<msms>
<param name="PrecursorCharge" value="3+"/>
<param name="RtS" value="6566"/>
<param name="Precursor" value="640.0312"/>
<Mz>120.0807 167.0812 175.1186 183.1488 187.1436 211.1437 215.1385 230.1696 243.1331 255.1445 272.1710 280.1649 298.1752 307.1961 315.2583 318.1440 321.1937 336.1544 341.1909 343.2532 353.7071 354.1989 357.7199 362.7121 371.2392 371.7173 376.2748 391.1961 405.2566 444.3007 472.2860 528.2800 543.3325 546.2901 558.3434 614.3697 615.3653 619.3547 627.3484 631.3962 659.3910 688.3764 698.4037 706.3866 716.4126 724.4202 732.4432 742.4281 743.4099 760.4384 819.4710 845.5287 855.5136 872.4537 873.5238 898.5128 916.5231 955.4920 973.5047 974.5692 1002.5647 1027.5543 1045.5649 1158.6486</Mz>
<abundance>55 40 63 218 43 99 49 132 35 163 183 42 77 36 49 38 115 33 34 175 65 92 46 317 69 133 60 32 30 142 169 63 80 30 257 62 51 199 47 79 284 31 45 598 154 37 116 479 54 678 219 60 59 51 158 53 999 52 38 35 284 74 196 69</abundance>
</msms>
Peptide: (tmt)-LTNTTIEPLSFTVPR, probability 0.99
Error: -2.9 ppm
Matched intensity: 80%
Backbone bonds with an ion: 14 of 14
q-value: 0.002
Taxon: Drosophila melanogaster
Observed mass: 1917.072 Da
Order not shown by the fragments: none
Marked peaks:
| m/z | ion |
|---|---|
| 916.5231 | y8 |
| 760.4384 | b5 |
| 706.3866 | y6 |
| 742.4281 | b5-H2O |
| 659.3910 | b4 |
| 1002.5647 | b7 |
| 558.3434 | b3 |
| 819.4710 | y7 |
| 183.1488 | int. PL-CO |
| 619.3547 | y5 |
| 1045.5649 | y9 |
| 272.1710 | y2 |
| 343.2532 | b1 |
| 472.2860 | y4 |
| 255.1445 | y2-NH3 |
| 873.5238 | b6 |
| 444.3007 | b2 |
| 230.1696 | whole tag |
| 732.4432 | a5 |
| 211.1437 | int. PL |
| 631.3962 | a4 |
| 298.1752 | int. PLS |
| 1027.5543 | y9-H2O |
| 1158.6486 | y10 |
| 371.2392 | y3 |
| 175.1186 | y1 |
| 845.5287 | a6 |
| 855.5136 | b6-H2O |
| 120.0807 | immonium F |
| 743.4099 | b5-NH3 |
| 898.5128 | y8-H2O |
| 215.1385 | int. TI |
| 315.2583 | a1 |
| 187.1436 | int. TI-CO |
| 280.1649 | int. PLS-H2O |
| 318.1440 | int. SFT-H2O |
| 974.5692 | a7 |
| 243.1331 | int. IE |
| 336.1544 | int. SFT |
| 688.3764 | y6-H2O |
| 546.2901 | int. PLSFT |

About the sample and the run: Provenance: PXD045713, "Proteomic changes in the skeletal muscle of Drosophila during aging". Organism of origin: Drosophila melanogaster. Sample details: run type: fraction series; strain: w1118; material: thorax (skeletal muscle), male; mixed conditions: age 1 week and 8 weeks; fraction: 3. The protease here was trypsin. For these measurements the instrument was Orbitrap Fusion and fragmentation was done by HCD.